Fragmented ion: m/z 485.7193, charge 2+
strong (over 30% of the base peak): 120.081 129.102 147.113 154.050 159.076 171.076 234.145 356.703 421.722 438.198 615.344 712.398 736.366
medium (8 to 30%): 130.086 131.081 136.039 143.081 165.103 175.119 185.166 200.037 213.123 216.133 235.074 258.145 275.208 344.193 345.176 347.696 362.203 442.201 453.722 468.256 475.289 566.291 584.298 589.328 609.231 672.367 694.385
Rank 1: SM[+15.9949]M[+15.9949]NLQSK
Posterior probability: 0.99
Elemental formula: C37H67N11O15S2; Theoretical neutral mass: 969.4260 Da; Precursor error: -2.0 ppm; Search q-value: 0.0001; Protein match: DNA topoisomerase 1 (Top1, Q04750); Residues: 645-652; Measured neutral mass: 969.424 Da; Order not fixed by the main ion series: none
Matched peaks: 147.113 (y1) | 234.145 (y2) | 362.203 (y3) | 475.289 (y4) | 589.328 (y5) | 736.366 (y6) | 442.201 (y7++) | 235.074 (b2) | 609.231 (b5) | 129.102 (y1-H2O) | 130.086 (y1-NH3) | 216.133 (y2-H2O) | 344.193 (y3-H2O) | 345.176 (y3-NH3) | 672.367 (y6-CH4SO) | 171.076 (b2-CH4SO) | 453.722 (prec-CH4SO++)

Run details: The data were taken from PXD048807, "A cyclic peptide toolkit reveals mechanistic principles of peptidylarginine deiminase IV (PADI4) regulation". Material from Mus musculus was analysed. Conditions of this sample: strain: E14 mouse embryonic stem cells; material: cell lysate; genotype: stable expression of human PADI4; extract: cyclic peptide pull-down. The protein sample was treated with trypsin for digestion. Mass spectrometer: Q Exactive. Fragmentation method: HCD.